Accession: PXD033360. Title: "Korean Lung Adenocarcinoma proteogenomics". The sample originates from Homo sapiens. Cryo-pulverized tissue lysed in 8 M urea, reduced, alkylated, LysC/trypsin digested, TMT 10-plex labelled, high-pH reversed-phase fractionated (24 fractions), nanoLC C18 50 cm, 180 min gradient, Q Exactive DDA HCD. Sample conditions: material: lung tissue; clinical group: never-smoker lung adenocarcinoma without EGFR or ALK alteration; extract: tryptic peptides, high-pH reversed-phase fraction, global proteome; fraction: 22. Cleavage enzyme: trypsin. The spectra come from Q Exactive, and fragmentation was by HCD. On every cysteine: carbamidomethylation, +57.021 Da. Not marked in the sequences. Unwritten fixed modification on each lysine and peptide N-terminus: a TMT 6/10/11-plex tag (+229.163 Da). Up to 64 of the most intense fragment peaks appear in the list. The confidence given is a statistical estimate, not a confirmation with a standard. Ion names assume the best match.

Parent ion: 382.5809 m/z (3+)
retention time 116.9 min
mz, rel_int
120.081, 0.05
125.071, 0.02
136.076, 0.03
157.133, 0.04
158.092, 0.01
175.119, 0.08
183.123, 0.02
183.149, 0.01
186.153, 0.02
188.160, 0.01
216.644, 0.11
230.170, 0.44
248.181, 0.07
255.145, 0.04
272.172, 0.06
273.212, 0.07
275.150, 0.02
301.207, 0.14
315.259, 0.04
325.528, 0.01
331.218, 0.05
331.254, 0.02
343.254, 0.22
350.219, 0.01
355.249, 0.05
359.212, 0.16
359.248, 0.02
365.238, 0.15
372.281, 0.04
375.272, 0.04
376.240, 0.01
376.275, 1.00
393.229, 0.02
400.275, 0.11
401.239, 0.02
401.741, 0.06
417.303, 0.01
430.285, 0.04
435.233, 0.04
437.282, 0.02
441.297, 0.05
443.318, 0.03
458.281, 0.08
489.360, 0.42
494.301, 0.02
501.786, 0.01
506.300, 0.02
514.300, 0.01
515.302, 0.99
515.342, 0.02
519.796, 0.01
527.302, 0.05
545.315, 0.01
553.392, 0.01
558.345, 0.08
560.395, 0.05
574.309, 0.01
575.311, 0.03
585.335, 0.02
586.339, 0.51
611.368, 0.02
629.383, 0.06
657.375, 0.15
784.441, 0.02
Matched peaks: 376.275 -> y1, 489.360 -> y2, 560.395 -> y3, 301.207 -> b1, 400.275 -> b2, 515.302 -> b3, 586.339 -> b4, 657.375 -> b5, 359.248 -> y1-NH3, 273.212 -> a1, 372.281 -> a2, 558.345 -> a4, 629.383 -> a5, 230.170 -> tag ion
First choice: AVDAALK
Reliability: near certain, 98%
Mods: only the fixed ones; Calculated monoisotopic mass: 1144.7222 Da; Precursor mass error: -1.1 ppm; Bond coverage: 6 of 6; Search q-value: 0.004; Protein match: Kininogen-1 (KNG1, P01042); Position in protein: 36-42; Species: Homo sapiens; Measured neutral mass: 1144.721 Da; Order not fixed by the main ion series: none